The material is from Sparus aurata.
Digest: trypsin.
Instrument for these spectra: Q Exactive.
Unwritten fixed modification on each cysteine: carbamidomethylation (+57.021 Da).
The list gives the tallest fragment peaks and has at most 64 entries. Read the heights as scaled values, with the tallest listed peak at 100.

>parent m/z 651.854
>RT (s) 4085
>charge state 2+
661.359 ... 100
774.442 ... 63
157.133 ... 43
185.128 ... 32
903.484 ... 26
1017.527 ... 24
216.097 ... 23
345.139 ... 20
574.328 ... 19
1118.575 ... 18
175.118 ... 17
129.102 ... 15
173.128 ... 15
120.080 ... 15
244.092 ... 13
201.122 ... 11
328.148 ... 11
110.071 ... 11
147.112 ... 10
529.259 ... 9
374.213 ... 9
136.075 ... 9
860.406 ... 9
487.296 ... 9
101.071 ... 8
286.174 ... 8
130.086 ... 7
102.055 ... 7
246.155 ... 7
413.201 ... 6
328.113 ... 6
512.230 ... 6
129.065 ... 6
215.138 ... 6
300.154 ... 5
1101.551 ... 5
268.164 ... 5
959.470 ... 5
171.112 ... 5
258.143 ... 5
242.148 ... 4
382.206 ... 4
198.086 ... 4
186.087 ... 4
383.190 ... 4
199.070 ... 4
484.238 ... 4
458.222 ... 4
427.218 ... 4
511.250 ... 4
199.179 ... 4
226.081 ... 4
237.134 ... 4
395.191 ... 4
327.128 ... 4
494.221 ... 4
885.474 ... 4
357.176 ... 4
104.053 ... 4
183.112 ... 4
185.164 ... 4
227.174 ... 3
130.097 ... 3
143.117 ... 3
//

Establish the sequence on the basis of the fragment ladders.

Precursor m/z 651.854, charge 2+, neutral mass 1301.693 Da.

y ladder, starting at 19.018 for water plus a proton, read from the C-terminus:
y1 175.118: +156.100 = R
y2 246.155: +71.037 = A
y3 374.213: +128.058 = Q
y4 487.296: +113.083 = L/I
y5 574.328: +87.032 = S
y6 661.359: +87.031 = S
y7 774.442: +113.083 = L/I
y8 903.484: +129.042 = E
y9 1017.527: +114.043 = N
y10 1118.575: +101.048 = T
Whole peptide (MH+) minus the last y ion: 184.13 = a gap consistent with A + L/I

b ladder from the N-terminus, baseline proton = 1.007:
b2 185.128: +184.121 = a gap consistent with A + L/I
b3 286.174: +101.046 = T
b5 529.259: +243.085 = a gap consistent with D + Q, or E + N, or G + W

Reading, N- to C-terminus: <gap 184.121>TNELSSLQAR (unresolved stretches are given as masses). L stands for leucine or isoleucine, which have the same mass.

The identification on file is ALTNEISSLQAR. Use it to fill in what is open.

184.121: AL, 184.121 by calculation
The whole peptide comes to 1301.694 Da, against 1301.693 measured.

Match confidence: confident
Interpreted peaks: 661.36: y6; 774.44: y7; 157.13: a2; 185.13: b2; 903.48: y8; 1017.53: y9; 216.10: int(TN); 345.14: int(TNE); 574.33: y5; 1118.58: y10; 175.12: y1; 173.13: int(IS-28); 244.09: int(NE); 201.12: int(IS); 529.26: b5; 374.21: y3; 487.30: y4; 101.07: immonium Q; 286.17: b3; 102.06: immonium E; 246.16: y2; 512.23: b5-17; 215.14: int(LT); 1101.55: y10-17; 268.16: b3-18; 242.15: int(LQ); 382.21: b4-18; 198.09: int(TN-18); 383.19: b4-17; 458.22: int(LTNE); 511.25: b5-18; 226.08: int(NE-18); 327.13: int(TNE-18); 885.47: y8-18; 357.18: int(NEI); 183.11: int(IS-18)